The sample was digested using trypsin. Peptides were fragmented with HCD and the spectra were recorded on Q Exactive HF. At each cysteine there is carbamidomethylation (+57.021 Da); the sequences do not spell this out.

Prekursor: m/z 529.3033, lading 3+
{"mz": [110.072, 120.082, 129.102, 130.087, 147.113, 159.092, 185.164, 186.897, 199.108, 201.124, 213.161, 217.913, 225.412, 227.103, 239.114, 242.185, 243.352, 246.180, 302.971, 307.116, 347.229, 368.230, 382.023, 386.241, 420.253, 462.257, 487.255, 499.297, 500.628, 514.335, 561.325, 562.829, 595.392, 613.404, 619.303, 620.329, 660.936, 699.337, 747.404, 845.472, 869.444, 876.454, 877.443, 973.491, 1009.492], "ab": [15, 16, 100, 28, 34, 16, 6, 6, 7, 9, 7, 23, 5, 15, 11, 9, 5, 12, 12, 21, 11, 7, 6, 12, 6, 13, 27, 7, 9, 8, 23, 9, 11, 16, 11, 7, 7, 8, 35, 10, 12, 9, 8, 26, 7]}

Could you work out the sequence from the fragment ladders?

At charge 3+, a precursor m/z of 529.3033 gives a neutral mass of 1584.888 Da.

Here is the y series, read from the C-terminus and starting from water plus a proton (19.018):
y1 147.113: +128.095 = K
y2 246.180: +99.067 = V
y3 347.229: +101.049 = T
y4 462.257: +115.028 = D
y5 561.325: +99.068 = V
y6 747.404: +186.079 = W
y7 876.454: +129.050 = E
y8 973.491: +97.037 = P
Between the last y ion and the whole peptide (MH+): 612.40 = an unresolved gap

The b series goes from the N-terminus, and its starting value is a proton (1.007):
b? 386.241: +385.234 = an unresolved gap
b? 514.335: +128.094 = K
b? 613.404: +99.069 = V

Result: {385.234}KVPEWVDTVK, incomplete where a mass is shown.

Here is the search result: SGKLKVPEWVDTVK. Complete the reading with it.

385.234 Da is SGKL, whose residues add up to 385.233.
The whole peptide comes to 1584.888 Da, against 1584.888 measured.

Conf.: 99%
Peak identities: 129.102 is y1-18, 747.404 is y6, 147.113 is y1, 130.087 is y1-17, 487.255 is y8(2+), 973.491 is y8, 561.325 is y5, 613.404 is b6, 159.092 is immonium W, 227.103 is internal PE, 462.257 is y4, 246.180 is y2, 386.241 is b4, 347.229 is y3, 595.392 is b6-18, 242.185 is internal KL, 562.829 is b10(2+), 876.454 is y7, 201.124 is internal TV, 514.335 is b5, 368.230 is b4-18, 199.108 is internal PE-28, 420.253 is b8(2+)